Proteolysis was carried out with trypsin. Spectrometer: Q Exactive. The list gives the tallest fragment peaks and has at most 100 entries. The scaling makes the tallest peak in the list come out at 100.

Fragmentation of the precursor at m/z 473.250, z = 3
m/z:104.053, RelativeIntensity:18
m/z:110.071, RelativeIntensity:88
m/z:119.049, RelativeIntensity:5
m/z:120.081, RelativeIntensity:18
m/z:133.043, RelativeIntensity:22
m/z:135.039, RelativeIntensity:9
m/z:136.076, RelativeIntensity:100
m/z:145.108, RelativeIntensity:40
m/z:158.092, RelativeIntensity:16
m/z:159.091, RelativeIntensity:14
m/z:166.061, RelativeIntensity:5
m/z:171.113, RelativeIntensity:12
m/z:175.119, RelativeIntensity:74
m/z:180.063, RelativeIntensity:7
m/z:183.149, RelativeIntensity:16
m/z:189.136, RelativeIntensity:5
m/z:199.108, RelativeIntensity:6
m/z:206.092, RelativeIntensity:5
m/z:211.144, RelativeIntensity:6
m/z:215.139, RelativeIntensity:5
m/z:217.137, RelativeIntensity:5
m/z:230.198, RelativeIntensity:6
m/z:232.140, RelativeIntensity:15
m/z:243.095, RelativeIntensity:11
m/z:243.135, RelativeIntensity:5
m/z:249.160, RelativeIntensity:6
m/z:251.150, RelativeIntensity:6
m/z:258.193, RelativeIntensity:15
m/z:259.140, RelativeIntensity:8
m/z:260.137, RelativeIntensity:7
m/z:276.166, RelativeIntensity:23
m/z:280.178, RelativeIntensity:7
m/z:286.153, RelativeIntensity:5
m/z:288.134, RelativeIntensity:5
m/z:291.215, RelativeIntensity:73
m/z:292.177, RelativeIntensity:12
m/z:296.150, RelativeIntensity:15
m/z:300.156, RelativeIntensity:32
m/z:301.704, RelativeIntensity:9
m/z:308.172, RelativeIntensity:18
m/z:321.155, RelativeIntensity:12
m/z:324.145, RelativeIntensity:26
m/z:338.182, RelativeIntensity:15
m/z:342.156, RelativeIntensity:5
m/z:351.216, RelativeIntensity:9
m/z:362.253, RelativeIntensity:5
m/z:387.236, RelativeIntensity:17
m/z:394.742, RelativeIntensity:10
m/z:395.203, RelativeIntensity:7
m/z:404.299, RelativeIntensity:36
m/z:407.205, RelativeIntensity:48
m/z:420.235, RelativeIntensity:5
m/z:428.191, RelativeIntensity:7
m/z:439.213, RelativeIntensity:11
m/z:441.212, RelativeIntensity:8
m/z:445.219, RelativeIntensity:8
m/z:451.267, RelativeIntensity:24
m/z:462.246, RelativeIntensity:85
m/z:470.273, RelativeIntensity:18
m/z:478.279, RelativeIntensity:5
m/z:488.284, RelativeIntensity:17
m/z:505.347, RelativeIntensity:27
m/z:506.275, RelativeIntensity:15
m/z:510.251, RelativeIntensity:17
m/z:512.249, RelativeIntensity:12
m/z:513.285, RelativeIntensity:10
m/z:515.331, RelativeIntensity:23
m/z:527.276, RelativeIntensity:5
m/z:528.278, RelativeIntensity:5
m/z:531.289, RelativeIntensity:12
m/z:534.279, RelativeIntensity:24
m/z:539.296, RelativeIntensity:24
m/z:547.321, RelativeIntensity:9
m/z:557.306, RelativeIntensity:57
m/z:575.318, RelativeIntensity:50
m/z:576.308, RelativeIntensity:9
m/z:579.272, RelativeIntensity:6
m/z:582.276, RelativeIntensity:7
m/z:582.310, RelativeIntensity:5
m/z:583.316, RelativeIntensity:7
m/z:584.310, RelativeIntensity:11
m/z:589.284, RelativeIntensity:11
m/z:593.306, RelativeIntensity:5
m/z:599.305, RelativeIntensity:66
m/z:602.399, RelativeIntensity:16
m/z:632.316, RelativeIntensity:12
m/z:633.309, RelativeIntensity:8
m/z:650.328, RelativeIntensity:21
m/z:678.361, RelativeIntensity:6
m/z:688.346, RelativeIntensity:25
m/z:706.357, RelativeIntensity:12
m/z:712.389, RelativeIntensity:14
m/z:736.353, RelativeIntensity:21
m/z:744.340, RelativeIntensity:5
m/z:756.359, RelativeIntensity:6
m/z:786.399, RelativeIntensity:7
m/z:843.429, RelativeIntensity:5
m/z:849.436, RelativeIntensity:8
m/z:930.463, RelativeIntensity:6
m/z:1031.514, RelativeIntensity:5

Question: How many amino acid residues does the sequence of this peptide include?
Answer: It contains 10 residues.

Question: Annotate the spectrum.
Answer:
175.119,y1 +R
276.166,y2 +T
462.246,y3 +W
599.305,y4 +H
300.156,y4^2
712.389,y5 +I
843.429,y6 +M
930.463,y7 +S
1031.514,y8 +T
258.193,b1 +(itraq4)-L
387.236,b2 +E
488.284,b3 +T
575.318,b4 +S
706.357,b5 +M
158.092,y1-NH3
259.140,y2-NH3
445.219,y3-NH3
582.276,y4-NH3
470.273,b3-H2O
557.306,b4-H2O
688.346,b5-H2O
230.198,a1
547.321,a4
678.361,a5
104.053,imm M
110.071,imm H
159.091,imm W
145.108,intact tag

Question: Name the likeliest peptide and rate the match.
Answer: (itraq4)-LETSMIHWTR (prob. 99%)

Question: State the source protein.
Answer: Dynein axonemal heavy chain 2 (Dnah2, P0C6F1), residues 280 to 289.

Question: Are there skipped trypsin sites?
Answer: Count: 0.

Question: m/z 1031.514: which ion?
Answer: m/z 1031.514 represents y8, namely the last 8 residues (TSMIHWTR), charge 1+.